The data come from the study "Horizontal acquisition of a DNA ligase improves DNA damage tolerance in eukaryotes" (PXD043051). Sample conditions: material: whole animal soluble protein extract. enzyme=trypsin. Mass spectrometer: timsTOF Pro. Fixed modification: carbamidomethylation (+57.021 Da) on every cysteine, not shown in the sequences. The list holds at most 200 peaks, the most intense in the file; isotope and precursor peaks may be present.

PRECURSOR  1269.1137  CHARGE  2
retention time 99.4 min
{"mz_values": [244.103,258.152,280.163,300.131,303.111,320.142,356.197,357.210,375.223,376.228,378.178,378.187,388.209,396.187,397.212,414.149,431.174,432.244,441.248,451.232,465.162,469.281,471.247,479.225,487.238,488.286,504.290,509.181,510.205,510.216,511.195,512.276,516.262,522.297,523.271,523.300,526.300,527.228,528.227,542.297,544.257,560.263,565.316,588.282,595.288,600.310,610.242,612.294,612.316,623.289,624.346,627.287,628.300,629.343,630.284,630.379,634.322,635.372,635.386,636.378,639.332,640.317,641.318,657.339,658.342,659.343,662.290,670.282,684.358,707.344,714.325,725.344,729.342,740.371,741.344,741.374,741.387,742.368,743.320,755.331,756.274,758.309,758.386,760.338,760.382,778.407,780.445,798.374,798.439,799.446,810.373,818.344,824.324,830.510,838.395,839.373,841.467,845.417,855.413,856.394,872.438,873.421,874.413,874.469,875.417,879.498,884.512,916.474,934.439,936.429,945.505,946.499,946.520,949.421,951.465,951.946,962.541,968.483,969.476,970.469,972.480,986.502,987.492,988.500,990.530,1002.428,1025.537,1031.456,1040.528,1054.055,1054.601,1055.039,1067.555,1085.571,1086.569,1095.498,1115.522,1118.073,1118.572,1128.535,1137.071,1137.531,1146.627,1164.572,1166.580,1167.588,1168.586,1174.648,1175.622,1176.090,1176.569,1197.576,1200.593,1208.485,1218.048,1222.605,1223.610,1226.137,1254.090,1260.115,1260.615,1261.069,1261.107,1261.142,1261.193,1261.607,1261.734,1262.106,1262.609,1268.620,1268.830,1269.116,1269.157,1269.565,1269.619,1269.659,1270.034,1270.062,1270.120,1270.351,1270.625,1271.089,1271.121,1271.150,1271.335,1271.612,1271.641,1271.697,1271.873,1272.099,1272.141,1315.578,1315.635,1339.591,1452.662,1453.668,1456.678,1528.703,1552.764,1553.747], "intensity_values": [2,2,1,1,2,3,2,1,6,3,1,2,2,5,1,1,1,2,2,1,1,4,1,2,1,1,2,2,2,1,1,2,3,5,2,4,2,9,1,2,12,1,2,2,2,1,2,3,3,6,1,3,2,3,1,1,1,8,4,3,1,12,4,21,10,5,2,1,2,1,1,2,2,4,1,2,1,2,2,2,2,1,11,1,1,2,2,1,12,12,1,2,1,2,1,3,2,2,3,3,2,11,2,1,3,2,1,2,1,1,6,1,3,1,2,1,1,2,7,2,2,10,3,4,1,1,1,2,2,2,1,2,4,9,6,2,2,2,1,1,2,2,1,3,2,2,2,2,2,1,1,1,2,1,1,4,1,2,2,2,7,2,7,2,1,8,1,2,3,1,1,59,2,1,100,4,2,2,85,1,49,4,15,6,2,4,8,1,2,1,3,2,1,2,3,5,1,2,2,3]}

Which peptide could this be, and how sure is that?
MGNQLLTDLVDDNYFYLFDLK 99%

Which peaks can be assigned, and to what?
| m/z | ion |
|---|---|
| 300.131 | internal-GNQ |
| 303.111 | b(3) |
| 357.210 | y(3)-H2O |
| 375.223 | y(3) |
| 376.228 | y(3) isotope |
| 414.149 | b(4)-NH3 |
| 431.174 | b(4) |
| 504.290 | y(4)-H2O |
| 516.262 | a(5) |
| 522.297 | y(4) |
| 523.300 | y(4) isotope |
| 527.228 | b(5)-NH3 |
| 528.227 | b(5)-NH3 isotope |
| 544.257 | b(5) |
| 629.343 | a(6) |
| 635.372 | y(5) |
| 636.378 | y(5) isotope |
| 639.332 | b(6)-H2O |
| 640.317 | b(6)-NH3 |
| 641.318 | b(6)-NH3 isotope |
| 657.339 | b(6) |
| 658.342 | b(6) isotope |
| 659.343 | b(6) 2nd isotope |
| 740.371 | b(7)-H2O |
| 741.374 | b(7)-H2O isotope |
| 758.386 | b(7) |
| 798.439 | y(6) |
| 799.446 | y(6) isotope |
| 845.417 | a(8) |
| 855.413 | b(8)-H2O |
| 856.394 | b(8)-NH3 |
| 873.421 | b(8) |
| 945.505 | y(7) |
| 968.483 | b(9)-H2O |
| 969.476 | b(9)-NH3 |
| 986.502 | b(9) |
| 988.500 | y(16)-H2O^2 |
| 1054.055 | y(17)^2 |
| 1067.555 | b(10)-H2O |
| 1085.571 | b(10) |
| 1086.569 | b(10) isotope |
| 1118.073 | y(18)^2 |
| 1118.572 | y(18)^2 isotope |
| 1166.580 | y(19)-NH3^2 |
| 1200.593 | b(11) |
| 1222.605 | y(9) |
| 1223.610 | y(9) isotope |
| 1260.115 | parent-H2O^2 |
| 1260.615 | parent-NH3^2 |
| 1261.107 | parent-NH3^2 isotope |
| 1261.607 | parent-NH3^2 2nd isotope |
| 1262.106 | parent-NH3^2 3rd isotope |
| 1269.116 | parent^2 |
| 1269.619 | parent^2 isotope |
| 1315.635 | b(12) |
| 1452.662 | y(11) |
| 1453.668 | y(11) isotope |

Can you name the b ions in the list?
b3, b4, b5, b6, b7, b8, b9, b10, b11 and b12.

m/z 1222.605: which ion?
m/z 1222.605 corresponds to y(9), i.e. the last 9 residues (NYFYLFDLK), charge 1+.

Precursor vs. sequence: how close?
We calculate m/z 1269.1171, so the error is -2.7 ppm.

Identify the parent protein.
Pre-mRNA-processing-splicing factor 8 (KXQ929_LOCUS34769, A0A819V8F3, Adineta steineri), residues 146 to 166 (not unique: other genes encoding it, 9).